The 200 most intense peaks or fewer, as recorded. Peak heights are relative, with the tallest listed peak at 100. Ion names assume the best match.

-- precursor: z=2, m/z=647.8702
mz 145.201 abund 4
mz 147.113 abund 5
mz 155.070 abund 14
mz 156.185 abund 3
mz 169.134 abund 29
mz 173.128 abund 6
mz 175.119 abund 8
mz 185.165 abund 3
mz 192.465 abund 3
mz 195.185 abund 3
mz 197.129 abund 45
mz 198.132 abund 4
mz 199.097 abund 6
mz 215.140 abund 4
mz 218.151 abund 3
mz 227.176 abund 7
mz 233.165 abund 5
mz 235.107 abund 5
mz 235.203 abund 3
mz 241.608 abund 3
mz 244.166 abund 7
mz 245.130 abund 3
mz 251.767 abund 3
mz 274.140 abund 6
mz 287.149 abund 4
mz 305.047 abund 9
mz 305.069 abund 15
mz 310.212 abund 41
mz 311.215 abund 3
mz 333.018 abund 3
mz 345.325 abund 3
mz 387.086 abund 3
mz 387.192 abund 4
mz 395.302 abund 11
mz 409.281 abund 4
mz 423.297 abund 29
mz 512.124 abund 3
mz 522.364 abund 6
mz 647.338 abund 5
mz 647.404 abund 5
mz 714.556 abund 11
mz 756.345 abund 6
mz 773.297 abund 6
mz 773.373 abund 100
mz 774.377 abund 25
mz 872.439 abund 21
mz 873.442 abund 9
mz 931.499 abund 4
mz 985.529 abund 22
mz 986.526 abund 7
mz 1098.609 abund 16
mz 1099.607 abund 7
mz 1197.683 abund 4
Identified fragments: 175.119 (y1 +R), 773.373 (y7), 387.192 (y7²⁺), 872.439 (y8 +V), 985.529 (y9 +L), 1098.609 (y10 +I), 1197.683 (y11 +V), 197.129 (b2 +PV), 310.212 (b3 +I), 423.297 (b4 +L), 522.364 (b5 +V), 756.345 (y7-NH3), 169.134 (a2), 395.302 (a4), 227.176 (internal-IL), 198.132 (b2 iso1), 311.215 (b3 iso1), 774.377 (y7 iso1), 873.442 (y8 iso1), 986.526 (y9 iso1), 1099.607 (y10 iso1)
First choice: PVILVPGC(+57.02)LGNR
Est. probability: 0.99
Other candidates: none found
Molecular formula: C57H99N17O15S
Bonds covered: 6 of 11
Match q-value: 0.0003
From protein: Phosphatidylcholine-sterol acyltransferase (Lcat, P16301)
Location: 48-59
Taxon: Mus musculus

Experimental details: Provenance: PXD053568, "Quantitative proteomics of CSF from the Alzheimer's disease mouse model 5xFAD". Derived from Mus musculus. The enzyme used for digestion was trypsin. The instrument was Q Exactive HF, and the fragmentation method was HCD.